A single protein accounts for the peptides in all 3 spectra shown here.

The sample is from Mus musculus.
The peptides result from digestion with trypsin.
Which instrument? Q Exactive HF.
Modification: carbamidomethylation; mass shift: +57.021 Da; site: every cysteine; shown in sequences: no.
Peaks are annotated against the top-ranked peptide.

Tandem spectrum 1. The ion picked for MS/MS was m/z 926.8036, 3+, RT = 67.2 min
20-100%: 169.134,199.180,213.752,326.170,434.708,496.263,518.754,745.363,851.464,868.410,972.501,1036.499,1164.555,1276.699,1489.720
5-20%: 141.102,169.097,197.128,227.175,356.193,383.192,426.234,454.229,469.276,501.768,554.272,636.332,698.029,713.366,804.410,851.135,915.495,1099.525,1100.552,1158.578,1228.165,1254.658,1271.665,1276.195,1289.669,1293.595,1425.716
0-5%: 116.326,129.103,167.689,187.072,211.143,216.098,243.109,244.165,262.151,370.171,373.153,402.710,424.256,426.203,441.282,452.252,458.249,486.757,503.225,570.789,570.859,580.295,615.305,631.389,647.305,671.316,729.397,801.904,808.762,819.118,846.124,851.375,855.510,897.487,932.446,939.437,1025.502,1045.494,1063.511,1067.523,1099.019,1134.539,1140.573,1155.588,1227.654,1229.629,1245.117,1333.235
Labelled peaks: 141.102 -> internal AP-CO, 169.097 -> internal AP, 169.134 -> internal PV-CO, 187.072 -> internal EG, 197.128 -> internal PV, 199.180 -> a2, 211.143 -> internal LP, 227.175 -> b2, 243.109 -> internal GGQ, 262.151 -> y2, 326.170 -> internal PVE, 356.193 -> internal LGGQ, 373.153 -> internal PQM(ox), 383.192 -> internal PVEG, 402.710 -> y7-CH4SO++, 434.708 -> y7++, 441.282 -> a5, 452.252 -> b5-NH3, 454.229 -> internal PVEGA, 469.276 -> b5, 486.757 -> y9-CH4SO++, 496.263 -> y4, 518.754 -> y9++, 554.272 -> y10++, 615.305 -> y12-CH4SO++, 647.305 -> y12++, 713.366 -> y14-CH4SO++, 729.397 -> b7, 745.363 -> y14++, 801.904 -> y15++, 804.410 -> y7-CH4SO, 851.375 -> y7-NH3, 868.410 -> y7, 897.487 -> b9-H2O, 915.495 -> b9, 932.446 -> y18++, 939.437 -> y8, 972.501 -> y9-CH4SO, 1025.502 -> y20++, 1036.499 -> y9, 1099.019 -> y21++, 1099.525 -> y21++ isotope, 1100.552 -> y11-CH4SO, 1158.578 -> b12-H2O, 1164.555 -> y11, 1271.665 -> b13-H2O, 1289.669 -> b13, 1293.595 -> y12, 1425.716 -> y14-CH4SO, 1489.720 -> y14
Peptide: ILGGQLM(ox)SVSSSLPVEGAPAPQM(ox)PHSR (confidence 0.99)

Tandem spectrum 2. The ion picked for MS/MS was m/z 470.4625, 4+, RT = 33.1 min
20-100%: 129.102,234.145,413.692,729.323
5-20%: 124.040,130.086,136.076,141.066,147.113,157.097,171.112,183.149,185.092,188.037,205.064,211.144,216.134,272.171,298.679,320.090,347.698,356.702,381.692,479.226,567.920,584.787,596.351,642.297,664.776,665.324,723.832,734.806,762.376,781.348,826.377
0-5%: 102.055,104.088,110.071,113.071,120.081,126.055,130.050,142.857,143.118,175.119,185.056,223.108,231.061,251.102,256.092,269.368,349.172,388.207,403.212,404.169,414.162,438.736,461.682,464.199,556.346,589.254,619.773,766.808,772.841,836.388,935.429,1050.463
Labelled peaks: 110.071 -> imm H, 129.102 -> y1-H2O, 130.086 -> y1-NH3, 136.076 -> imm Y, 143.118 -> a2, 147.113 -> y1, 171.112 -> b2, 216.134 -> y2-H2O, 234.145 -> y2, 320.090 -> internal GM(ox)D, 349.172 -> y3, 464.199 -> y4, 584.787 -> y11++, 589.254 -> y16+++, 642.297 -> y12++, 723.832 -> y13++, 772.841 -> y14-NH3++, 781.348 -> y14++
Peptide: LGM(ox)DYDGRPHSGLDDSK (confidence 0.99)

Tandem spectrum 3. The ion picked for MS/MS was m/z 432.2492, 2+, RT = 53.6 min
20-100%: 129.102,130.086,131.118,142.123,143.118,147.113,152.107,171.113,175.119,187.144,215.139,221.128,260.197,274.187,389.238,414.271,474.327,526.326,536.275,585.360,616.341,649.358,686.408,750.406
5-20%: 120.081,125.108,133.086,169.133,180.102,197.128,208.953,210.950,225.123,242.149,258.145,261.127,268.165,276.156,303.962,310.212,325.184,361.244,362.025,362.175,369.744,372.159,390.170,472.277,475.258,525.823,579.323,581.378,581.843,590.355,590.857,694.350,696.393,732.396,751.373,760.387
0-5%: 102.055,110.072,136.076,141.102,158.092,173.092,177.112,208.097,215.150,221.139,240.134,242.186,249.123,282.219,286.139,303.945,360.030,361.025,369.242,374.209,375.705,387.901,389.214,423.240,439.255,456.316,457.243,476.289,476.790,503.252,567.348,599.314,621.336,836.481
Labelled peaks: 102.055 -> imm E, 129.102 -> y1-H2O, 130.086 -> y1-NH3, 147.113 -> y1, 187.144 -> a2, 197.128 -> b2-H2O, 215.139 -> b2, 258.145 -> y2-H2O, 276.156 -> y2, 310.212 -> b3-H2O, 325.184 -> y5++, 362.175 -> internal TIM(ox), 372.159 -> internal M(ox)LE-H2O, 374.209 -> internal IM(ox)L, 375.705 -> y6++, 389.238 -> y3, 390.170 -> internal M(ox)LE, 423.240 -> parent-H2O++, 457.243 -> b4-H2O, 472.277 -> y4-CH4SO, 475.258 -> b4, 503.252 -> internal IM(ox)LE, 536.275 -> y4, 585.360 -> y5-CH4SO, 649.358 -> y5, 686.408 -> y6-CH4SO, 732.396 -> y6-H2O, 750.406 -> y6
Peptide: LTIM(ox)LEK (confidence 0.99)

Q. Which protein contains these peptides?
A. 3'-5' exoribonuclease 1 (Eri1, Q7TMF2).

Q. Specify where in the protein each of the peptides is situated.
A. LTIMLEK (273-279), LGMDYDGRPHSGLDDSK (280-296), ILGGQLMSVSSSLPVEGAPAPQMPHSR (318-344).

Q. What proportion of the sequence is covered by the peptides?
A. The sequence coverage is 51 of 345 residues, equal to 15%.